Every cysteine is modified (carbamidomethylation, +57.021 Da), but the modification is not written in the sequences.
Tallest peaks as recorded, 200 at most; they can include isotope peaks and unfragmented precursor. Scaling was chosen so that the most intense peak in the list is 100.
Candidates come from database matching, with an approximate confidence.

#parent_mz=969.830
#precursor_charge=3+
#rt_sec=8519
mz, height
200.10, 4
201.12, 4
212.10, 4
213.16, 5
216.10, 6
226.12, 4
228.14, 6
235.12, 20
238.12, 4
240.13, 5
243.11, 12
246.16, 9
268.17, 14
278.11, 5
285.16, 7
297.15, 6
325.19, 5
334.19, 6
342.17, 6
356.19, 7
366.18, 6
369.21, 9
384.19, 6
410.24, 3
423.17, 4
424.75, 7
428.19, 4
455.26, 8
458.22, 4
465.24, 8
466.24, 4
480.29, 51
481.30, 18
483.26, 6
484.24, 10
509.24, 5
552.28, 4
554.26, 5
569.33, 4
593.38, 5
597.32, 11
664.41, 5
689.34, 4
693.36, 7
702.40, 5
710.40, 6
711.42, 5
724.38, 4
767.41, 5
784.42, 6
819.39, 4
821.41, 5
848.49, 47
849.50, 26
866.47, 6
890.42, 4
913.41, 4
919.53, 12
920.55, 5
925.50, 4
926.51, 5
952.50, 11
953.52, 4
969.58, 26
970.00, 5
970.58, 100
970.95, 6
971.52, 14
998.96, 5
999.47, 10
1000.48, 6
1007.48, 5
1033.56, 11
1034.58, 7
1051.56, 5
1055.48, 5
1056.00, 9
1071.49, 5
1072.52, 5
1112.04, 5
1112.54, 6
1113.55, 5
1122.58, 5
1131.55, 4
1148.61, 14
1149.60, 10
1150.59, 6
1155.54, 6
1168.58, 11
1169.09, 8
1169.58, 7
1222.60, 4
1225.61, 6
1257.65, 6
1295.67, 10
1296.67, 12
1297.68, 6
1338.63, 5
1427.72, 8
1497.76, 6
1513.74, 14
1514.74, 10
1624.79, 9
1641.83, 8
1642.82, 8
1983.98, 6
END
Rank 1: GSAPAVTDLLGGQVQSMFDNAPSALPHVK
Assignment confidence: secure, 99%
Other possibilities: none
Theoretical neutral mass: 2906.4596 Da
Protein: Extra-cytoplasmic solute receptor protein (bug, Q1LC85)
Neutral mass: 2906.468 Da
Order taken from the database: G1-A3, P4-A5, T7-L10, G11-V14, S16-M17, D19-N20, P22-S23, P26-K29
Identified fragments:
m/z 480.29: y4
m/z 593.38: y5
m/z 664.41: y6
m/z 848.49: y8
m/z 424.75: y8^2+
m/z 919.53: y9
m/z 1148.61: y11
m/z 1295.67: y12
m/z 1513.74: y14
m/z 821.41: y15^2+
m/z 216.10: b3
m/z 384.19: b5
m/z 483.26: b6
m/z 925.50: b10
m/z 1624.79: y15-NH3
m/z 366.18: b5-H2O
m/z 465.24: b6-H2O
m/z 356.19: a5
m/z 455.26: a6
m/z 228.14: internal LGG
m/z 240.13: internal APA
m/z 243.11: internal GGQ
m/z 268.17: internal PAV
m/z 285.16: internal GQV
m/z 334.19: internal PHV
m/z 342.17: internal GGQV
m/z 369.21: internal PAVT
m/z 484.24: internal PAVTD
m/z 481.30: y4 13C
m/z 849.50: y8 13C
m/z 1149.60: y11 13C
m/z 1296.67: y12 13C
m/z 1297.68: y12 13C2
m/z 1514.74: y14 13C

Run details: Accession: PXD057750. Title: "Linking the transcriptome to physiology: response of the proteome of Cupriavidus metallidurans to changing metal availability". Sample: Cupriavidus metallidurans CH34. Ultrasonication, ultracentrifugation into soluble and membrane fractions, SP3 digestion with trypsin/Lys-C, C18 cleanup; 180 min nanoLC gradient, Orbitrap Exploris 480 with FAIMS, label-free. Digestion: trypsin. The instrument was Orbitrap Exploris 480, and the fragmentation method was HCD.